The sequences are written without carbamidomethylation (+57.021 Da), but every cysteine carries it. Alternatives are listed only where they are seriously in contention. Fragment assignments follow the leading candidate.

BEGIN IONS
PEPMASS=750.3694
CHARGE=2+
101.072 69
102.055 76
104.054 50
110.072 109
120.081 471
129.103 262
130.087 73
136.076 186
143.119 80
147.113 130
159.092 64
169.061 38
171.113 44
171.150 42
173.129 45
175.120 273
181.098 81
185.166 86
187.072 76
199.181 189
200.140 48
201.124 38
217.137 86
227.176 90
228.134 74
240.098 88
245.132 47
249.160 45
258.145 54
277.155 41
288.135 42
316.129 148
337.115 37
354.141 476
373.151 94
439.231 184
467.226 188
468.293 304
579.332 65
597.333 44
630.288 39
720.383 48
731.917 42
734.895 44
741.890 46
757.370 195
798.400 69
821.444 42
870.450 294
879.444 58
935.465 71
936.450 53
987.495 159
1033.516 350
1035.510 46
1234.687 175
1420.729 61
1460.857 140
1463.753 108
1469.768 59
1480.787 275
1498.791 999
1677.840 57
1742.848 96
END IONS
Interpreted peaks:
175.120: y1+ +R
468.293: y4+ +PPV
597.333: y5+ +E
757.370: y6+ +C
870.450: y7+ +L
1033.516: y8+ +Y
240.098: b2+ +[Gln->pyro-Glu]-QQ
354.141: b3+ +N
467.226: b4+ +L
630.288: b5+ +Y
337.115: b3-NH3+
439.231: a4+
101.072: imm Q
102.055: imm E
136.076: imm Y
Candidate peptides:
1. [Gln->pyro-Glu]-QQNLYLCEPPVR: very strong, 99%
Modifications: cyclisation to pyroglutamate on the N-terminus
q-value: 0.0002
From protein: SET domain-containing protein (Tb09.211.1620, Q38DZ4)
Neutral mass: 1498.724 Da

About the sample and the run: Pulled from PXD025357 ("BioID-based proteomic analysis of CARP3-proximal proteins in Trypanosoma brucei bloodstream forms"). The sample derives from Trypanosoma brucei. Conditions of this sample: material: cells; time: bloodstream form. The proteins had been digested by trypsin. Spectrometer: Q Exactive. Processing: isotope clusters collapsed and converted to charge 1; other peaks left as measured.